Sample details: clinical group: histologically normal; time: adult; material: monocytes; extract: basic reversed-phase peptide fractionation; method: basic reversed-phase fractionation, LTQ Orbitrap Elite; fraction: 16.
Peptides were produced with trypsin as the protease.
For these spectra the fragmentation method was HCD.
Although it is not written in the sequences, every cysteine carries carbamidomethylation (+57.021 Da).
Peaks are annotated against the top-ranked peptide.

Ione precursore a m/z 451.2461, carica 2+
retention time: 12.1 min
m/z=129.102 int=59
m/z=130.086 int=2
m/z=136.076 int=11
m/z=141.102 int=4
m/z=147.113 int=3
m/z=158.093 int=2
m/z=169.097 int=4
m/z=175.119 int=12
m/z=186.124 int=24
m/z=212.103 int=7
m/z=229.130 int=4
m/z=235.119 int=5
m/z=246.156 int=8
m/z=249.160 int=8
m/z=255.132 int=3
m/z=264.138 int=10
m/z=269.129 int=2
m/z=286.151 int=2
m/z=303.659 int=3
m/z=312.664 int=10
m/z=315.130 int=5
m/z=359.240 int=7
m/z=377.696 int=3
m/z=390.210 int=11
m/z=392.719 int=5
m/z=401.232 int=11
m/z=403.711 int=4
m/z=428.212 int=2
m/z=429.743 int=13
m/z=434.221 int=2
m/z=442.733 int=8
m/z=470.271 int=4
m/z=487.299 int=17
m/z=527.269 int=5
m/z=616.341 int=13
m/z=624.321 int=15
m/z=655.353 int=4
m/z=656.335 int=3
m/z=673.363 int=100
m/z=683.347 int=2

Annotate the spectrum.
175.119 is y1+ | 246.156 is y2+ | 359.240 is y3+ | 487.299 is y4+ | 616.341 is y5+ | 673.363 is y6+ | 401.232 is y7++ | 229.130 is b2+ | 286.151 is b3+ | 656.335 is b6+ | 158.093 is y1-NH3+ | 470.271 is y4-NH3+ | 655.353 is y6-H2O+ | 392.719 is y7-NH3++ | 212.103 is b2-NH3+ | 442.733 is precursor-NH3++ | 186.124 is KG internal | 315.130 is GEQ internal | 428.212 is GEQI internal

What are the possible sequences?
[Carbamyl]-GKGEQIAR, probability 0.99

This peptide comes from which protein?
Ras-related protein Rab-10 (RAB10, P61026), residues 135 to 142.

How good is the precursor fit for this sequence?
The theoretical value, m/z 451.2461, yields a relative error of -0.1 ppm.